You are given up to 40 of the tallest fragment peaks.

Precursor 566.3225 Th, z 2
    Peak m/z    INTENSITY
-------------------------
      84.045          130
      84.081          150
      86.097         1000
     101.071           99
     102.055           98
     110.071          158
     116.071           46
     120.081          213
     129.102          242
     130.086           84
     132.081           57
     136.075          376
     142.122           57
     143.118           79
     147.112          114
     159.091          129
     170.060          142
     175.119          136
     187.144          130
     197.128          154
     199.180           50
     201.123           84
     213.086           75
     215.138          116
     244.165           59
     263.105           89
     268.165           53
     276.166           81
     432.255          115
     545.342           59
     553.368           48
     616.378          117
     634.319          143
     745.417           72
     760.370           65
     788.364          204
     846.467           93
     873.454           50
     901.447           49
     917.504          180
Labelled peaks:
imm(E-H2O)	84.045
imm(L/I)	86.097
imm(E)	102.055
y1	175.119
a2	187.144
b2-H2O	197.128
int. VT	201.123
b2	215.138
b3-H2O	268.165
y2	276.166
y4	432.255
y5	545.342
y6	616.378
y7	745.417
y8	846.467
y9	917.504
Candidates, best first:
  LTATEALGVTR | almost certain, 99%
Mods: none; Elemental formula: C48H86N14O17; Error: +0.8 ppm; Share of listed intensity explained: 49%; Protein match: phosphoenolpyruvate carboxylase (ptpepc1, F1SXA1); Residues: 134-144; Species: Phaeodactylum tricornutum

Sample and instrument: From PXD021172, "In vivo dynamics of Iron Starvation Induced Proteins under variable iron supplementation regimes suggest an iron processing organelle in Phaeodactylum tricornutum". Organism of origin: Phaeodactylum tricornutum. Sample details: material: cells. Proteolysis was carried out with trypsin. The data come from Q Exactive Plus.